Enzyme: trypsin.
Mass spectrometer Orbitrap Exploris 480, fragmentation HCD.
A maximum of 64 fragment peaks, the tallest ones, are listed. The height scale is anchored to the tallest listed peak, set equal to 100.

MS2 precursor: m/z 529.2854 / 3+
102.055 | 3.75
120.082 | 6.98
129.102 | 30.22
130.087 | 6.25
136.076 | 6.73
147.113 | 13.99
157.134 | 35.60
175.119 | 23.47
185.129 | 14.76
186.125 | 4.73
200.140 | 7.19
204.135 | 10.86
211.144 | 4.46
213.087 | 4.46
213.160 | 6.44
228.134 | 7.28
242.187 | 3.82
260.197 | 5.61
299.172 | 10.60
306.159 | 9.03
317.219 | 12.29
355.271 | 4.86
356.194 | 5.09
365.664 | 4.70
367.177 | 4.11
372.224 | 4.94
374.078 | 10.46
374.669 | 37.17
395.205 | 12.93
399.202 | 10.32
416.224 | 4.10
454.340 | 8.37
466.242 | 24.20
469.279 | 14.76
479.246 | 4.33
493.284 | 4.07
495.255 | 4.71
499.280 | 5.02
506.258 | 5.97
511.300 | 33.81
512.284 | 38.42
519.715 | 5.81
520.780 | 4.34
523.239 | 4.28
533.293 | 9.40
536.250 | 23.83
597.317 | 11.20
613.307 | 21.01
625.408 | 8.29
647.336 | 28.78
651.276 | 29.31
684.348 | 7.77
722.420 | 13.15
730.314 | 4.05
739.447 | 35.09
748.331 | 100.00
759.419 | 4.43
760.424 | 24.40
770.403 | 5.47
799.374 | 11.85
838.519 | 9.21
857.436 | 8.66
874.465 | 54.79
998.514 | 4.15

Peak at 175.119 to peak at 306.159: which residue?
With a residue mass of 131.040, methionine (M) matches the gap of 131.040.

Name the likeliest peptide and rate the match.
KILVNGNVPDTEMR
Match confidence: confident

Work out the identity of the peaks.
175.119 y1, 306.159 y2, 536.250 y4, 651.276 y5, 748.331 y6, 374.669 y6^2, 242.187 b2, 355.271 b3, 454.340 b4, 625.408 b6, 739.447 b7, 838.519 b8, 730.314 y6-18, 365.664 y6-18^2, 722.420 b7-17, 102.055 imm. E
Probably mixed in: ALNINSGEIK/2 at m/z 529.80, with 147.113 y1, 185.129 b2, 260.197 y2, 299.172 b3, 533.293 y5, 647.336 y6, 760.424 y7, 874.465 y8